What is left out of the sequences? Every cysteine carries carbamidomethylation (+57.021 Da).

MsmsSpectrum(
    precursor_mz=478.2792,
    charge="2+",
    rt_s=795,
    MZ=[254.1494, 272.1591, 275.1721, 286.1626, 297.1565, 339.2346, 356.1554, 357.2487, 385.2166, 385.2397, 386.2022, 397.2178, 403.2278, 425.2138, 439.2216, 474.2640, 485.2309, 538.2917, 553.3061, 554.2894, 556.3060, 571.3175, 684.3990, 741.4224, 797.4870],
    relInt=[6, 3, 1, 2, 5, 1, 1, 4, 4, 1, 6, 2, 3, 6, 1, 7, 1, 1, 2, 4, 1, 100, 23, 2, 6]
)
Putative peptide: GTIIPAQQK
Reliability: almost certain
Also possible: none in contention
Modified residues: none | Elemental formula: C42H74N12O13 | Calculated mass: 954.5498 Da | Mass error: -6.3 ppm | Bonds covered: 6 of 8 | Taxon: Homo sapiens | Residues whose order the peaks leave open: G1-T2, Q8-K9
Identified fragments:
ion	m/z
b3-H2O	254.1494
b3	272.1591
y2	275.1721
y5^2	286.1626
int. PAQ	297.1565
a4	357.2487
y3-H2O	385.2166
b4	385.2397
y3-NH3	386.2022
y3	403.2278
int. PAQQ	425.2138
y4	474.2640
y5-NH3	554.2894
y5	571.3175
y6	684.3990
y7	797.4870

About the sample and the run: Species of origin: Homo sapiens. The sample: strain: HIEC-6; treatment: anti-Golm1 (GP73) antibody pull-down; extract: immunoprecipitation. The proteins had been digested by trypsin. The measurements were made on Bruker Daltonics timsTOF series.